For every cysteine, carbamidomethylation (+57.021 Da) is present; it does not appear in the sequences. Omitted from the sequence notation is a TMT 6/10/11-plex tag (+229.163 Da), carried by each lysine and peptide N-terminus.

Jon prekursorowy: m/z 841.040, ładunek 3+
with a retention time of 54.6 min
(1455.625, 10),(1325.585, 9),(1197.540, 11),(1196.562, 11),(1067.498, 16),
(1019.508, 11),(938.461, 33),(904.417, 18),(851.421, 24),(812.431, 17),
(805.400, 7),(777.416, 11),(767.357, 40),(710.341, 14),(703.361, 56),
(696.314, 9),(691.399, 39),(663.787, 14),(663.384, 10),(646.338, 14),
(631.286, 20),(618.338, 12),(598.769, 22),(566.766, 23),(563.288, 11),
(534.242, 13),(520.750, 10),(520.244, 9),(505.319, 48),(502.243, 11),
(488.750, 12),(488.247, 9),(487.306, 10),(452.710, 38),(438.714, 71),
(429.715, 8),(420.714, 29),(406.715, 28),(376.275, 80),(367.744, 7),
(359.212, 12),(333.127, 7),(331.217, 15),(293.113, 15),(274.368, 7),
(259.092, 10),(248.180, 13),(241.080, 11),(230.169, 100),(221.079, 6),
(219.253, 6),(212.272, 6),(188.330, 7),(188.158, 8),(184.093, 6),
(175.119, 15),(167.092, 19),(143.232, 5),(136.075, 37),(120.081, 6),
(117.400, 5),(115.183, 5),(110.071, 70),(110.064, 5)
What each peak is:
y1	376.275
y2	505.319
y3	691.399
y4	851.421
y5	938.461
y7	1196.562
b1	359.212
b4	710.341
b5	767.357
b6	904.417
b6^2	452.710
b7	1067.498
b7^2	534.242
b8^2	598.769
b9	1325.585
y2-H2O	487.306
b2-H2O	488.247
b4-CH4SO	646.338
b5-CH4SO	703.361
a1	331.217
int EE-H2O	241.080
int EE	259.092
int YE	293.113
immonium H	110.071
immonium F	120.081
immonium Y	136.075
tag ion	230.169
Candidates, best first:
  EM[Oxidation]GFGHYEEEESCWEK (firm)
Mods: oxidation on M2 | Theoretical neutral mass: 2520.0979 Da | Cleavages seen: 12 of 15 | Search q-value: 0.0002 | Measured neutral mass: 2520.098 Da | Stretches of unproven order: M2-F4

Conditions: Species in the dataset: Homo sapiens and Mus musculus. Recorded for this sample: method: TMT isobaric labelling, high pH reversed-phase fractionation, nanoLC-MS/MS DDA; fraction: fraction 7. Peptides were generated by digestion with trypsin. Tandem mass spectra were obtained by HCD.